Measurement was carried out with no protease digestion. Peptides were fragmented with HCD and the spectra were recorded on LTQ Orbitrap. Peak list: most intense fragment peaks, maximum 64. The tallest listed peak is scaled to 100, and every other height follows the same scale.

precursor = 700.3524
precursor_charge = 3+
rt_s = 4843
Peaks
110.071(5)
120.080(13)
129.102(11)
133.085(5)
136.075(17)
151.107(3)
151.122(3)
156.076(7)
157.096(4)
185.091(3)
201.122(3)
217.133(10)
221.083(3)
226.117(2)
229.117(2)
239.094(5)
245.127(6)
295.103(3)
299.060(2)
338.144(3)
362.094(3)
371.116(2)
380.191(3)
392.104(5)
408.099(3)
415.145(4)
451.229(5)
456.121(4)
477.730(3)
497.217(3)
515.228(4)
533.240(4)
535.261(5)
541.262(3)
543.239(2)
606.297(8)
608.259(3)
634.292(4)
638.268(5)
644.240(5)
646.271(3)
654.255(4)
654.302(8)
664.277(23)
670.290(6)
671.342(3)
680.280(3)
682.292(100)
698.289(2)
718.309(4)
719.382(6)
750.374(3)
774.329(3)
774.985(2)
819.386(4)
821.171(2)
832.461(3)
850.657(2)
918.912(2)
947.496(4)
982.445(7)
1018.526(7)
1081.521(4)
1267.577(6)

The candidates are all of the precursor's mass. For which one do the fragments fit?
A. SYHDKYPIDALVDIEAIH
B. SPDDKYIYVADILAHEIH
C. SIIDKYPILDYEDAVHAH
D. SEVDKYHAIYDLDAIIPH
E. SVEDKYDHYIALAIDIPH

The answer is SPDDKYIYVADILAHEIH, option B.

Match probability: 99%
Fragment assignments: immonium H 110.071; immonium Y 136.075; y1 156.076; a2 157.096; b2 185.091; int AHE 338.144; y3-H2O 380.191; b4 415.145; int LAHE 451.229; y4 535.261; b9++ 541.262; b5 543.239; y5 606.297; b11++ 634.292; y17+++ 671.342; y6 719.382; b7 819.386; y7 832.461; y8 947.496; b8 982.445; y9 1018.526; b9 1081.521; b11 1267.577